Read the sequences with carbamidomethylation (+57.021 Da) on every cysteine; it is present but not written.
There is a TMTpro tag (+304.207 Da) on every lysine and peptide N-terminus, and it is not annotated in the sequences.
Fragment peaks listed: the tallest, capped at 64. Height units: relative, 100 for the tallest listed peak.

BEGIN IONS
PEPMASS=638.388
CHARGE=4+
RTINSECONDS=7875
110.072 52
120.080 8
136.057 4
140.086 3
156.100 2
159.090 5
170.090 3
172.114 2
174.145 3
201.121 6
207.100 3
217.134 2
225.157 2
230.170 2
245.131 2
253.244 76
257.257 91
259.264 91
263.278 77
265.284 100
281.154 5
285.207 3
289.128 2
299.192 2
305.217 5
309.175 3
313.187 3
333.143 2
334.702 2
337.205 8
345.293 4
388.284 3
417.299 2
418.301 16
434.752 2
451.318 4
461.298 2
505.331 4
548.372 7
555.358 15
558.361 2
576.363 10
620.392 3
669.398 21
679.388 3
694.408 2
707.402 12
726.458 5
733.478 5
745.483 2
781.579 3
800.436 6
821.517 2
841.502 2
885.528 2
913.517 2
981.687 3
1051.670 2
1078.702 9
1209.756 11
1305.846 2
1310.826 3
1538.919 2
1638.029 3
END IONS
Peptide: LHNMIVDLDNVVKK (prob. 0.99)
Modified residues: only the fixed ones; Matched intensity: 17%; Cleavages seen: 8 of 13; Stretches of unproven order: D7-L8, D9-K13
Peak assignments:
110.072	immonium H
418.301	b1
451.318	y1
555.358	b2
669.398	b3
800.436	b4
885.528	a5
913.517	b5
1310.826	y6
1538.919	y8
1638.029	y9

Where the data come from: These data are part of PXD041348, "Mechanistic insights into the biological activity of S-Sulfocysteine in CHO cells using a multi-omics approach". Source organism: Cricetulus griseus. Sample conditions: run type: fraction series; strain: CHO-K1 GS; material: cells; extract: tryptic peptides, high pH reversed-phase fraction; fraction: fraction 4. Digestion of the proteins employed trypsin. Acquired on timsTOF Pro.